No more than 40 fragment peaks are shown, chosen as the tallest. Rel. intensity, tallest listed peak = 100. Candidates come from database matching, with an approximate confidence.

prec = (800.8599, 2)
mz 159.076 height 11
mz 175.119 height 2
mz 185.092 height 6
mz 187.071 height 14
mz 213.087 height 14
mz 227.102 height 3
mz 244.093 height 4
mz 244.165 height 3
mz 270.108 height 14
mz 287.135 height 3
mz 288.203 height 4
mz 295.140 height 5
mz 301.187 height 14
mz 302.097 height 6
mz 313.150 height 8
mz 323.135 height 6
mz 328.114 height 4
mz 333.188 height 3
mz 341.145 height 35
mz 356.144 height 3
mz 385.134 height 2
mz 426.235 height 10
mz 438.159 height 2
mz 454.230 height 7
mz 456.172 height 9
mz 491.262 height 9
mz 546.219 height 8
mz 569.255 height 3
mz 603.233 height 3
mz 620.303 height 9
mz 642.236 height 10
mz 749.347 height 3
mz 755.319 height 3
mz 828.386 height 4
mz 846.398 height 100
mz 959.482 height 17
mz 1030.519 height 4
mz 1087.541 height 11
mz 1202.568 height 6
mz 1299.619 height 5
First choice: DADPDGAIPEEW(kyn)GPK (prob. 0.90)
PTMs: oxidation to kynurenine on W12 | Elemental formula: C69H101N17O27 | Monoisotopic mass: 1599.7053 Da | Mass error: -0.0 ppm | Source protein: SFRICE_014130 (LOC118280960, A0A2H1WE80) | Residues the ladder does not order: D1-A2, P14-K15
Ions assigned:
| m/z | ion |
|---|---|
| 159.076 | a2 |
| 185.092 | internal DP-CO |
| 187.071 | b2 |
| 213.087 | internal DP |
| 227.102 | internal PE |
| 244.093 | internal DGA |
| 244.165 | y2 |
| 270.108 | internal PDG |
| 301.187 | y3 |
| 302.097 | b3 |
| 328.114 | internal DPD |
| 341.145 | internal PDGA |
| 356.144 | internal PEE |
| 385.134 | internal DPDG |
| 454.230 | internal PDGAI |
| 491.262 | y4 |
| 546.219 | internal PEEW(kyn) |
| 620.303 | y5 |
| 642.236 | b7 |
| 749.347 | y6 |
| 755.319 | b8 |
| 828.386 | y7-H2O |
| 846.398 | y7 |
| 959.482 | y8 |
| 1030.519 | y9 |
| 1087.541 | y10 |
| 1202.568 | y11 |
| 1299.619 | y12 |

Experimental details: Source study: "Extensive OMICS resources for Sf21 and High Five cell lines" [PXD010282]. The study's record names Spodoptera frugiperda and Trichoplusia ni. The sample: strain: Sf21; material: cells; extract: tryptic peptides, high pH reversed-phase prefractionated; method: MaxQuant Andromeda peak list, HCD FTMS. The peptides result from digestion with trypsin. Peaks come from MaxQuant's processed lists, in which most multiply charged fragments are given as 1+.